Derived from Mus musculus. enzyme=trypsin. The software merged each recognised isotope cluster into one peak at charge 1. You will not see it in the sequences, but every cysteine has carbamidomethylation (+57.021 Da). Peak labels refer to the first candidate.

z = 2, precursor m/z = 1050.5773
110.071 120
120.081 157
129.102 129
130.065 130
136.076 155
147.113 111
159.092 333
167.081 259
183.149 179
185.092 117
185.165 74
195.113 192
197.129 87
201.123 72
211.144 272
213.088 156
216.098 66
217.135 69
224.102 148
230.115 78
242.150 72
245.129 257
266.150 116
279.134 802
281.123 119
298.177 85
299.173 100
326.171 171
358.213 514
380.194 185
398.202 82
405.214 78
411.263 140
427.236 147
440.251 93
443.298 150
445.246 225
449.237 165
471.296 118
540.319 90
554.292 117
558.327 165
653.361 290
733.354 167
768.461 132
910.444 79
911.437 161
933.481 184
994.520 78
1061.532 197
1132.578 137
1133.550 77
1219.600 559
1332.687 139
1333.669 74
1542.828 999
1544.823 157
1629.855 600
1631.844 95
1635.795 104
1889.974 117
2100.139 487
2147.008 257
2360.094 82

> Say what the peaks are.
{"733.354": "y7", "933.481": "y9", "1061.532": "y10", "1132.578": "y11", "1219.600": "y12", "1332.687": "y13", "1542.828": "y15", "1629.855": "y16", "211.144": "b2", "358.213": "b3", "471.296": "b4", "558.327": "b5", "768.461": "b7", "540.319": "b5-H2O", "183.149": "a2", "443.298": "a4", "2100.139": "parent", "298.177": "internal-ISP", "411.263": "internal-ISPL", "445.246": "internal-PFIS", "120.081": "imm. F"}

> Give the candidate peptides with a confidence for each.
IPFISPLLSAQSISTGNQAR [very strong, 99%]

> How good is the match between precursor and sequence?
theoretical_mz=1050.5760; error=+1.2 ppm.

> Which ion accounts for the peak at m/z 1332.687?
For m/z 1332.687, the assignment is y13: the last 13 residues (LSAQSISTGNQAR), charge 1+.

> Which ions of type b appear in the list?
b2, b3, b4, b5 and b7.